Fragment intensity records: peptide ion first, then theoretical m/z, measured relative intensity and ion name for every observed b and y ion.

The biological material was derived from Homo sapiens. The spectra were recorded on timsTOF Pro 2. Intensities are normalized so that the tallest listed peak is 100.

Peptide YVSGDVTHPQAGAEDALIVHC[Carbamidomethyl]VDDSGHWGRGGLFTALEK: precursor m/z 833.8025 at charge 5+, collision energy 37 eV
[263.139,43.3](b2)  [350.171,100.0](b3)  [722.336,29.1](b7)  [808.421,75.6](y15^2+)  [865.934,89.0](y16^2+)  [962.476,90.5](b19^2+)
[972.982,97.7](y18^2+)  [1052.997,60.6](y19^2+)  [1121.526,33.1](y20^2+)  [1171.061,55.9](y21^2+)

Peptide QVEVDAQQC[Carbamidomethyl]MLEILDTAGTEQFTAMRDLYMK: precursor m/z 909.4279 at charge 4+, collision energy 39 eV
[278.153,80.3](y2)  [357.177,52.0](b3)  [413.218,71.6](y6^2+)  [441.217,49.1](y3)  [456.245,73.4](b4)  [514.257,68.2](y8^2+)
[554.301,56.1](y4)  [571.272,54.9](b5)  [638.315,39.9](y10^2+)  [642.309,48.5](b6)  [770.368,61.8](b7)  [817.389,54.9](y13^2+)
[845.900,45.1](y14^2+)  [881.419,100.0](y15^2+)  [898.427,50.9](b8)  [931.942,63.0](y16^2+)  [956.469,73.4](y7)  [989.456,87.8](y17^2+)
[1027.506,31.8](y8)  [1045.998,71.6](y18^2+)  [1058.457,23.1](b9)  [1102.540,33.5](y19^2+)  [1128.554,41.0](y9)  [1167.061,49.1](y20^2+)
[1189.498,55.5](b10)  [1223.603,30.6](y21^2+)  [1289.124,49.7](y22^2+)  [1302.582,48.5](b11)  [1369.139,54.3](y23^2+)  [1431.624,22.5](b12)
[1544.708,34.7](b13)

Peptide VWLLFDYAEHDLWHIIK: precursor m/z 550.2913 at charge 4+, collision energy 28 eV
[286.155,89.3](b2)  [373.281,65.6](y3)  [399.239,67.9](b3)  [531.298,75.6](y8^2+)  [631.338,100.0](y10^2+)  [696.419,81.7](y5)
[770.383,71.0](y12^2+)  [809.503,51.9](y6)  [843.917,84.7](y13^2+)  [900.459,72.5](y14^2+)  [924.530,16.0](y7)  [1008.519,80.9](b8)
[1190.632,46.6](y9)  [1261.669,38.9](y10)

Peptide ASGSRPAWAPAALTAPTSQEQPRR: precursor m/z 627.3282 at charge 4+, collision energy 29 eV
[556.284,68.8](b6)  [618.828,95.3](b13^2+)  [627.321,100.0](b7)  [813.433,47.4](y6)  [847.436,72.9](b18^2+)  [847.453,47.4](y16^2+)
[975.987,39.1](b20^2+)

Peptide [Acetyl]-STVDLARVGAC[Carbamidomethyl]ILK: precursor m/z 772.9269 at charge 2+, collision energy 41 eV
[231.098,84.6](b2)  [260.197,69.8](y2)  [330.166,86.4](b3)  [373.281,76.6](y3)  [445.193,58.0](b4)  [533.312,45.1](y4)
[558.277,35.2](b5)  [604.349,48.8](y5)  [629.314,29.6](b6)  [661.370,30.2](y6)  [760.439,87.6](y7)  [785.415,51.2](b7)
[884.484,46.3](b8)  [916.540,43.2](y8)  [941.505,27.1](b9)  [987.577,77.1](y9)  [1012.542,59.9](b10)  [1100.661,30.2](y10)
[1172.573,32.1](b11)  [1215.688,85.8](y11)  [1285.657,100.0](b12)  [1314.756,30.2](y12)  [1398.741,14.8](b13)

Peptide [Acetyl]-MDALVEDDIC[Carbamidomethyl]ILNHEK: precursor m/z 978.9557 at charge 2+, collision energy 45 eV
[289.085,53.9](b2)  [360.122,61.8](b3)  [413.214,69.6](y3)  [473.206,28.3](b4)  [527.257,34.5](y4)  [572.275,100.0](b5)
[640.341,70.7](y5)  [701.317,64.9](b6)  [753.425,42.9](y6)  [816.344,19.9](b7)  [913.456,69.1](y7)  [931.371,37.2](b8)
[1026.540,14.1](y8)  [1044.455,34.5](b9)  [1141.567,36.1](y9)  [1256.594,34.5](y10)  [1385.637,46.6](y11)  [1484.705,28.3](y12)
[1597.789,5.2](y13)  [1681.756,36.1](b14)

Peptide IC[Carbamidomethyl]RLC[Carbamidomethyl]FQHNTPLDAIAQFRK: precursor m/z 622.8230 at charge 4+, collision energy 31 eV
[352.173,100.0](b5^2+)  [417.253,65.6](y7^2+)  [578.341,44.4](y4)  [615.287,78.1](b9^2+)  [649.378,47.0](y5)  [703.338,64.3](b5)
[755.910,51.0](y13^2+)  [828.393,66.9](b13^2+)  [833.499,47.0](y7)  [863.911,88.1](b14^2+)  [948.526,29.8](y8)  [1330.614,90.1](b10)

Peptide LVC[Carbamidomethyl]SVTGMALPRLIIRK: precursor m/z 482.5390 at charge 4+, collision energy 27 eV
[303.214,25.4](y2)  [448.314,55.1](y7^2+)  [460.222,3.6](b4)  [504.856,30.1](y8^2+)  [540.374,67.8](y9^2+)  [605.894,42.4](y10^2+)
[634.405,100.0](y11^2+)  [643.341,49.6](b12^2+)  [660.339,50.0](b6)  [684.929,22.8](y12^2+)  [717.360,11.2](b7)  [777.979,33.3](y14^2+)
[919.438,34.1](b9)

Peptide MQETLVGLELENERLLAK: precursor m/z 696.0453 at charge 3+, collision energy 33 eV
[218.150,40.8](y2)  [260.106,40.1](b2)  [389.149,27.3](b3)  [444.318,12.4](y4)  [490.197,16.0](b4)  [600.419,32.3](y5)
[607.841,19.5](y10^2+)  [664.383,43.6](y11^2+)  [692.893,47.2](y12^2+)  [702.349,29.1](b6)  [729.462,28.4](y6)  [742.428,37.9](y13^2+)
[759.371,19.2](b7)  [798.970,25.9](y14^2+)  [843.505,27.3](y7)  [849.493,85.1](y15^2+)  [878.451,40.1](b15^2+)  [914.015,100.0](y16^2+)
[970.512,26.2](b17^2+)  [972.547,39.0](y8)  [978.044,39.4](y17^2+)  [1085.631,17.0](y9)  [1214.674,19.9](y10)  [1327.758,23.8](y11)
[1486.709,31.9](b13)